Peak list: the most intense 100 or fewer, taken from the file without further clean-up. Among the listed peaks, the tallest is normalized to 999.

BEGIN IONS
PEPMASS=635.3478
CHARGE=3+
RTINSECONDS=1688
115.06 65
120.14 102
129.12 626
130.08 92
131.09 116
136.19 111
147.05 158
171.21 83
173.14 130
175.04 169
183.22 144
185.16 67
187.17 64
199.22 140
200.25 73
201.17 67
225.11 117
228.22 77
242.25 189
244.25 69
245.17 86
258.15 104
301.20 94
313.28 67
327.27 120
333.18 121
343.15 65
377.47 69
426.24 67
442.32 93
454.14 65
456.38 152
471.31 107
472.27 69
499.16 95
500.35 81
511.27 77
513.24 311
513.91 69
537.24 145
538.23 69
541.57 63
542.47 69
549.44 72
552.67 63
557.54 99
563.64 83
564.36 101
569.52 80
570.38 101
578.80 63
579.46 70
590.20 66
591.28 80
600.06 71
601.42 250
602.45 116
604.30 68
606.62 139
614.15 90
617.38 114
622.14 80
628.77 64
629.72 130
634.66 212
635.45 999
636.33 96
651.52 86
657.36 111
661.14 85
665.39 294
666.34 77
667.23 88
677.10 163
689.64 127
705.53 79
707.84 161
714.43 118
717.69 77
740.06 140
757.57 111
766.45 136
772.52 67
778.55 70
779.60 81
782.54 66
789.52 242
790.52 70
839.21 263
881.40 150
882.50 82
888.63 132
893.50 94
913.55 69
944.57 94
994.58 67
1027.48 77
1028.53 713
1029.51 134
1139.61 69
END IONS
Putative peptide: KVVVTGPSKDDIPM[+15.9949]FVR (prob. 98%)
Molecular formula: C85H142N22O25S; Theoretical neutral mass: 1903.0237 Da; Precursor mass error: -1.1 ppm; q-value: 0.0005; From protein: Glyceraldehyde-3-phosphate dehydrogenase (gapA, P57384); Residues: 116-132; Precursor neutral mass: 1903.022 Da
Interpreted peaks: 120.14 [Imm-F], 175.04 [y1+], 228.22 [b2+], 327.27 [b3+], 426.24 [b4+], 661.14 [y11++], 665.39 [y5+], 666.34 [y5+ isotope], 689.64 [y12++], 740.06 [y13++], 778.55 [y6+], 789.52 [y14++], 839.21 [y15++], 888.63 [y16++], 893.50 [y7+]

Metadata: The sample was sourced from Buchnera aphidicola str. APS (Acyrthosiphon pisum). Enzyme: trypsin. Tandem mass spectra were obtained on Orbitrap Fusion. Fragment masses are of low resolution, good to about 0.5 m/z.